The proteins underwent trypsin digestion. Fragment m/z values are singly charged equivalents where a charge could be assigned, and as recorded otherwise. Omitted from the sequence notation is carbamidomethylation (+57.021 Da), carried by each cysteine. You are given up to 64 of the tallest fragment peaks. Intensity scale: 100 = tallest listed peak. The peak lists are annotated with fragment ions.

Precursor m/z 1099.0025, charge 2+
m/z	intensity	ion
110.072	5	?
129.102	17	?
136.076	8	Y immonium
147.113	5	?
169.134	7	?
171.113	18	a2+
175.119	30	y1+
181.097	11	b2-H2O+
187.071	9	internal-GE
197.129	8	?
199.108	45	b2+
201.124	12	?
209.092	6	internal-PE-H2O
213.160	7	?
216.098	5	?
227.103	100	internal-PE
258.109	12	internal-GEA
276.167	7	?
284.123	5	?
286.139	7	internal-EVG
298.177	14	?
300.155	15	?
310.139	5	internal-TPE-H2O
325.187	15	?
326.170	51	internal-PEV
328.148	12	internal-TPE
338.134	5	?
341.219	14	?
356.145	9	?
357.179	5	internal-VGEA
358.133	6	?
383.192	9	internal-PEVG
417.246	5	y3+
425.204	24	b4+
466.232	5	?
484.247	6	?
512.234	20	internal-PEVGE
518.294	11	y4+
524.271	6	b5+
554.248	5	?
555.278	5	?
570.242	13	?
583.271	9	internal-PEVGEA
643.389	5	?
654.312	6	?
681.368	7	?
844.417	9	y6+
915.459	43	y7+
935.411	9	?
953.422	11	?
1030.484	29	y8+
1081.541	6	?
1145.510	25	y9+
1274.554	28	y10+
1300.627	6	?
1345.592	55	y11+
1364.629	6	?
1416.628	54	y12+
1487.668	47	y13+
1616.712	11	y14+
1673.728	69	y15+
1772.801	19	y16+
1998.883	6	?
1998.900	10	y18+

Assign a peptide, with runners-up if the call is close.
PTPEVGEAAAEDDAYYTIER
ID confidence: secure
Next best: none found

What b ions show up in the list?
b2, b4 and b5.